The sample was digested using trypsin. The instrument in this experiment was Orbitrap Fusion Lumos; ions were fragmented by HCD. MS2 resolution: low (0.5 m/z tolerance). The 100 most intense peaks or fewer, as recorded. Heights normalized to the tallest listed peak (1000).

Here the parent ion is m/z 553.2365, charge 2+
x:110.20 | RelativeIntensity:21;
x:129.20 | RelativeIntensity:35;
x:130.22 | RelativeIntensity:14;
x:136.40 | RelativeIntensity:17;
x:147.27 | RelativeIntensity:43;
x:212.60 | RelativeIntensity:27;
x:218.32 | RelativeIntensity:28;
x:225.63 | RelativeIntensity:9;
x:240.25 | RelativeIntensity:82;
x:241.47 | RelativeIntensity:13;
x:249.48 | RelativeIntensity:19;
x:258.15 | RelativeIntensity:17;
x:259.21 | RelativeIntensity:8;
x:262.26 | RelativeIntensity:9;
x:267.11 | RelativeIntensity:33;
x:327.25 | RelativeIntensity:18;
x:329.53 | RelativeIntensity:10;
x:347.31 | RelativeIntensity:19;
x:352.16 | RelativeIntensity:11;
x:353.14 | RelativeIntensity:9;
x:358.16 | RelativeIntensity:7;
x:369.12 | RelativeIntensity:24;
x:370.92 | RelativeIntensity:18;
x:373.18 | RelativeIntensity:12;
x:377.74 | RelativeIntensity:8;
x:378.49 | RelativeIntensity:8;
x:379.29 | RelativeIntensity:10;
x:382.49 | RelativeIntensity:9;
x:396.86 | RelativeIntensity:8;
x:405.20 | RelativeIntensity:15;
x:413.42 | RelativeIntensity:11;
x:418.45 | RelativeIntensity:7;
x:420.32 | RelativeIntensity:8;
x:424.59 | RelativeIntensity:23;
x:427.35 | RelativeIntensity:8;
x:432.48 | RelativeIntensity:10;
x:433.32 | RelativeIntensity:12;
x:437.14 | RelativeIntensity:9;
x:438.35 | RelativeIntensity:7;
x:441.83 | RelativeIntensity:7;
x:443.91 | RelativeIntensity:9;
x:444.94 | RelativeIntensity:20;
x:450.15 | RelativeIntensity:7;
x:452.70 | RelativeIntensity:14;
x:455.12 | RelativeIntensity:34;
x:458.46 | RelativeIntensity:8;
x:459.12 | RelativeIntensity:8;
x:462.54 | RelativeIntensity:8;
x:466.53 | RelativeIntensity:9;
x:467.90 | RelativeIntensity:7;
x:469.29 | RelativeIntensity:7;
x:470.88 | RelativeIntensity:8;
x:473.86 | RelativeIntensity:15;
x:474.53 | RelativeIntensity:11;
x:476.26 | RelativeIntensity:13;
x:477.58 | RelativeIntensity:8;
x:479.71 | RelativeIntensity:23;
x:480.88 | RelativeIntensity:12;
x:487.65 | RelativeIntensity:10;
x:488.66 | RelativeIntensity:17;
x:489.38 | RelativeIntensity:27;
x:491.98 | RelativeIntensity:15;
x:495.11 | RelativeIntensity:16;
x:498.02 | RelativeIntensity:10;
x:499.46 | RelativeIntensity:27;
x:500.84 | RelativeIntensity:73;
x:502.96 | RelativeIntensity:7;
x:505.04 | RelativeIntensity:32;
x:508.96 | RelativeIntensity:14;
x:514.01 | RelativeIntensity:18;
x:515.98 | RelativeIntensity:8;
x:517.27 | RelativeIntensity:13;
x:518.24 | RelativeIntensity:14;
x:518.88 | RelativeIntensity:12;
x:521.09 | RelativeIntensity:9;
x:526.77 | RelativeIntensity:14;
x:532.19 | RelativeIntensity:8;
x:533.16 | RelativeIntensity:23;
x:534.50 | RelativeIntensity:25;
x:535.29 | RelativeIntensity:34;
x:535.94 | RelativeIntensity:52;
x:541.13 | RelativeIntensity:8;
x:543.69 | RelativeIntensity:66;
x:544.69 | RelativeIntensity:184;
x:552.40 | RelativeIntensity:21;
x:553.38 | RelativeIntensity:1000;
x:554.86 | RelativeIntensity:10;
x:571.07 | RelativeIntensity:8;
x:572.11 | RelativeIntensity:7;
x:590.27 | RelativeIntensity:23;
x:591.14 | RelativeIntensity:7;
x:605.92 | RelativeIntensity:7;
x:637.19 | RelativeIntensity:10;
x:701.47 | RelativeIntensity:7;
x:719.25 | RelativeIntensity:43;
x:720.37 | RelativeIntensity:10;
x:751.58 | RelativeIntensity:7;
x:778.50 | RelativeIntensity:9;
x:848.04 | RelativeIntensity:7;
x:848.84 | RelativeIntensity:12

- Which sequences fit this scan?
  EQEENEEAK, 0.99

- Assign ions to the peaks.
  129.20 y(1)-H2O, 147.27 y(1), 218.32 y(2), 240.25 b(2)-H2O, 258.15 b(2), 347.31 y(3), 369.12 b(3)-H2O, 476.26 y(4), 544.69 prec-H2O^2, 590.27 y(5), 591.14 y(5) iso1, 719.25 y(6), 720.37 y(6) iso1

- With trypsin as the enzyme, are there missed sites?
  None.